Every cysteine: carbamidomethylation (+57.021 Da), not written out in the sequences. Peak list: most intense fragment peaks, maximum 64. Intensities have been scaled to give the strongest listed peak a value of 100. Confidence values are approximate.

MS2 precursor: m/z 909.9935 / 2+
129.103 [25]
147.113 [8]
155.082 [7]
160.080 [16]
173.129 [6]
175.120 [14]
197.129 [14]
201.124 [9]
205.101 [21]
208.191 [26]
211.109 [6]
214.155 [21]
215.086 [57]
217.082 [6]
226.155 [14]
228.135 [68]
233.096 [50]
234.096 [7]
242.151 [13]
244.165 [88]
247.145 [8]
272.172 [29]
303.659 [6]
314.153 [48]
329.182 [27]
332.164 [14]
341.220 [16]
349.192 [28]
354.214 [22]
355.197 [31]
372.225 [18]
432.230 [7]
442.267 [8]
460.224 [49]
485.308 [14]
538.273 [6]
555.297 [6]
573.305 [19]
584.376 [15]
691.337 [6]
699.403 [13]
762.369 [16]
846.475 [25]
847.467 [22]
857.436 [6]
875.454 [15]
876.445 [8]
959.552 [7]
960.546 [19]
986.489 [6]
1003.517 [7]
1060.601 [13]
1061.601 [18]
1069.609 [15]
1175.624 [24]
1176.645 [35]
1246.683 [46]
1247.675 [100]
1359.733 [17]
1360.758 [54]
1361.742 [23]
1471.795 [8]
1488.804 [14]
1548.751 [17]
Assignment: MTVQIADTLFDVLQPK [confident]
Elemental formula: C82H135N19O25S
Intensity explained: 60%
Measured neutral mass: 1817.972 Da
Order not shown by the fragments: M1-T2
Peaks accounted for:
129.103 → y1-H2O+
147.113 → y1+
173.129 → internal TV-CO
201.124 → internal TV
205.101 → a2+
214.155 → internal QI-CO
215.086 → b2-H2O+
217.082 → internal DT
226.155 → y2-H2O+
228.135 → internal VQ
233.096 → b2+
242.151 → internal QI
244.165 → y2+
314.153 → b3-H2O+
329.182 → internal TVQ
332.164 → b3+
341.220 → internal VQI
354.214 → y3-H2O+
355.197 → y3-NH3+
372.225 → y3+
432.230 → a4+
442.267 → internal TVQI
460.224 → b4+
485.308 → y4+
555.297 → b5-H2O+
573.305 → b5+
584.376 → y5+
699.403 → y6+
846.475 → y7+
959.552 → y8+
1060.601 → y9+
1175.624 → y10+
1246.683 → y11+
1359.733 → y12+

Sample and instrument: Derived from Burkholderia sp. H5.7(2011). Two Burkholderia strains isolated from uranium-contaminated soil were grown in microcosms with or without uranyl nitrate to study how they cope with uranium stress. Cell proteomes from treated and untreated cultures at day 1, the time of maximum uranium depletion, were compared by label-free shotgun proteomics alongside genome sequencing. Sample details: strain: SRS-46; genome: SAMN08567954; material: cells; treatment: uranyl nitrate; dose: 1000 µM uranium; time: 1 day; medium: 4 M medium with 0.04% yeast extract. The digesting enzyme was trypsin. These spectra were measured on Q Exactive.